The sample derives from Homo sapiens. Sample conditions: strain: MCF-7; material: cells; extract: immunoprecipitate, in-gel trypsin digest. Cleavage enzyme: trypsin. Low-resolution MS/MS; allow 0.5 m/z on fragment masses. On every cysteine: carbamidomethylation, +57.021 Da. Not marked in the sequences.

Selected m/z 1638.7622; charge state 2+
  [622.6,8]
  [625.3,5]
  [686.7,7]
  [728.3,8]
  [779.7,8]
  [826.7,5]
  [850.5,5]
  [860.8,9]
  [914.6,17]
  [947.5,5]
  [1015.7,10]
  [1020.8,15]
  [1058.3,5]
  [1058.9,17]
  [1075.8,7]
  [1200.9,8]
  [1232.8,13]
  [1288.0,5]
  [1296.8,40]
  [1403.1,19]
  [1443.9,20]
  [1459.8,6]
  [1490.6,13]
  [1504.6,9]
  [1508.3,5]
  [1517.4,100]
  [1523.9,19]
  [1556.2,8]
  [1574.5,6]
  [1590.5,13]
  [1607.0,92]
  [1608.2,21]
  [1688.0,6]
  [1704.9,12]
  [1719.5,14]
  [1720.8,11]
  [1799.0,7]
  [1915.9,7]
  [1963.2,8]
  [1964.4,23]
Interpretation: NEPEYNISQPGTEIFNM[Oxidation]PAITGTGLM[Oxidation]TYR
Chance of being right: 0.90
Precursor mass error: -0.5 ppm | Share of listed intensity explained: 41% | Source protein: Nuclear receptor corepressor 2 (NCOR2, Q9Y618) | Protein's organism: Homo sapiens | Measured neutral mass: 3275.510 Da | Order not shown by the fragments: N1-E2, P3-I7, P10-E13, P18-I20, G22-R29
Marked peaks:
| m/z | ion |
|---|---|
| 779.7 | y14^2 |
| 860.8 | b7 |
| 914.6 | y8 |
| 947.5 | b8 |
| 1015.7 | y9 |
| 1075.8 | b9 |
| 1296.8 | y12 |
| 1443.9 | y13 |
| 1459.8 | b13 |
| 1508.3 | y27-18^2 |
| 1517.4 | y27^2 |
| 1688.0 | y15-17 |
| 1704.9 | y15 |
| 1963.2 | b17-18 |